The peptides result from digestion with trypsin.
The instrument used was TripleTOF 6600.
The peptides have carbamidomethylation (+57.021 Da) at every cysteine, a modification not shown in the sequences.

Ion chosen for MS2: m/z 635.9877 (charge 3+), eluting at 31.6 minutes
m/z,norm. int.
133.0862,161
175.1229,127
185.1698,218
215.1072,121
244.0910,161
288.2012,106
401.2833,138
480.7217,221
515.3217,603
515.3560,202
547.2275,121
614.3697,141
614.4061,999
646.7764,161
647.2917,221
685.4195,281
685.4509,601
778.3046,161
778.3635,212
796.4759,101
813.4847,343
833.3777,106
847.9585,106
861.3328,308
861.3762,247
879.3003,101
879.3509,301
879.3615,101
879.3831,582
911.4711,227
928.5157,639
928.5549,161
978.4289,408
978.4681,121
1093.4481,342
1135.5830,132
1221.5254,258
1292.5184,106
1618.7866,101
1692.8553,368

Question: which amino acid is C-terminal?
Arginine [R].

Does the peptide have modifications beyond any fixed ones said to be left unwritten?
No.

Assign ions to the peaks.
y1 at 175.12 | y2 at 288.20 | y3 at 401.28 | y4 at 515.32 | y5 at 614.41 | y6 at 685.45 | y7 at 813.48 | y8 at 928.52 | b5 at 647.29 | b6 at 778.30 | b7 at 879.36 | b8 at 978.43 | b9 at 1093.45 | b9²⁺ at 547.23 | b10 at 1221.53 | b11 at 1292.52 | b11²⁺ at 646.78 | b14 at 1618.79 | y7-NH3 at 796.48 | y8-NH3 at 911.47 | b7-H2O at 861.38 | b8-H2O²⁺ at 480.72 | internal-DQ at 244.09

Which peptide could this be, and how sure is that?
DYRPDMTVDQAVNLLR
Certainty: secure

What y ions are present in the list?
y1, y2, y3, y4, y5, y6, y7 and y8.

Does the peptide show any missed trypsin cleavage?
No site was missed.

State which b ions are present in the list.
b5, b6, b7, b8, b9, b10, b11 and b14.

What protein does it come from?
Proteasome subunit beta type-2 (T265_10835, A0A074ZZW7), residues 87 to 102 (shared; other genes: 1).